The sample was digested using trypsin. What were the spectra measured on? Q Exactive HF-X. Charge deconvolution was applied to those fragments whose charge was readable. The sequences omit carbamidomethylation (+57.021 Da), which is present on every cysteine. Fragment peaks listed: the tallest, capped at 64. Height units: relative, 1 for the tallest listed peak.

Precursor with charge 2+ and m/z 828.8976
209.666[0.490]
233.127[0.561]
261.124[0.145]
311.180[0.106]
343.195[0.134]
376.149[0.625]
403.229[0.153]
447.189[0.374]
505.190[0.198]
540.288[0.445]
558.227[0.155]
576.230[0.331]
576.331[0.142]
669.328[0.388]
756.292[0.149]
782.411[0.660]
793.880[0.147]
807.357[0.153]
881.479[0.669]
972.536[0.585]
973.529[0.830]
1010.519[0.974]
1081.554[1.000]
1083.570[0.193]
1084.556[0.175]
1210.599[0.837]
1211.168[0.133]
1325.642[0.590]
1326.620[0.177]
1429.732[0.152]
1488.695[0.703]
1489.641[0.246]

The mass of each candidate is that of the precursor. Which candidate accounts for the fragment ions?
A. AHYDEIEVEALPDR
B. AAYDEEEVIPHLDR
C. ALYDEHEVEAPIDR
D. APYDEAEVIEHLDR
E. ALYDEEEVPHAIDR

Answer: D

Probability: 99%
Interpreted peaks: internal PY-28 233.127; internal PY 261.124; internal PYD 376.149; y3 403.229; b4 447.189; internal PYDE 505.190; y4 540.288; b5 576.230; y5 669.328; y6 782.411; y7 881.479; y8 1010.519; y9 1081.554; y10 1210.599; y11 1325.642; y12 1488.695